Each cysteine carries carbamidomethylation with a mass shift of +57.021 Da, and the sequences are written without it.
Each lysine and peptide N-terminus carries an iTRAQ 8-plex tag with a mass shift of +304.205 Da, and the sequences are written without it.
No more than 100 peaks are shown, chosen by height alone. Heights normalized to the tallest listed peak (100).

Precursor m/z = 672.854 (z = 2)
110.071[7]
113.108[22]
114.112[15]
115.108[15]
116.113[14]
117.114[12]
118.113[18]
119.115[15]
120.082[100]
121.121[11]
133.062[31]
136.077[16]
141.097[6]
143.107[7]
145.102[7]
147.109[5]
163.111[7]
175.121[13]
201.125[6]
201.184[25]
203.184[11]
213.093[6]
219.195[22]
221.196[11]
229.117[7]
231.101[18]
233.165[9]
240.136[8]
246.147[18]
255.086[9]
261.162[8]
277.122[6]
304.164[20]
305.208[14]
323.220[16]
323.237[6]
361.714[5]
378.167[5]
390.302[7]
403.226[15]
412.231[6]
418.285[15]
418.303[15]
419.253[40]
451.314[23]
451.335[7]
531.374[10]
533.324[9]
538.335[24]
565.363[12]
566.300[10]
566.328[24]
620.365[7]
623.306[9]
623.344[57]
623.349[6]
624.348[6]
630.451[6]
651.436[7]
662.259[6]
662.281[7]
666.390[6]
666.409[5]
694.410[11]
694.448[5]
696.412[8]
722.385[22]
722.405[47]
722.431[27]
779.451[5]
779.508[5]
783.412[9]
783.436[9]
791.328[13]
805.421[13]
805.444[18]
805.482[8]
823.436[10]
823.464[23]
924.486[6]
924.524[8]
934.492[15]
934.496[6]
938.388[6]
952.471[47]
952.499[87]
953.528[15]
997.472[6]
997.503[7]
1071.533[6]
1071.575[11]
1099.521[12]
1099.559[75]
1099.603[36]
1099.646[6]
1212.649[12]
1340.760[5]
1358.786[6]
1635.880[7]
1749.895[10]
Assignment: NFGVTEFIN
How sure: almost certain
PTMs: only the fixed ones
Theoretical neutral mass: 1343.7028 Da
Explained intensity: 44%
Cleavages seen: 8 of 8
Assigned peaks:
113.108: tag reporter
114.112: tag reporter
115.108: tag reporter
116.113: tag reporter
117.114: tag reporter
118.113: tag reporter
119.115: tag reporter
121.121: tag reporter
133.062: y1
229.117: y2-NH3
246.147: y2
304.164: FGV internal
378.167: TEF internal
419.253: b1
538.335: a2
566.328: b2
623.306: y5
623.344: b3
624.348: b3 13C
722.385: y6
722.405: b4
805.444: b5-H2O
823.464: b5
934.492: b6-H2O
952.499: b6
1071.575: a7
1099.559: b7
1212.649: b8

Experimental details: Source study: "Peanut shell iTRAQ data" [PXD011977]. Species of origin: Arachis hypogaea. Conditions of this sample: run type: fraction series; material: shell; extract: high-pH reversed-phase peptide fraction; itraq channels: mixed treatment conditions. Cleavage enzyme: trypsin. These spectra were measured on TripleTOF 5600.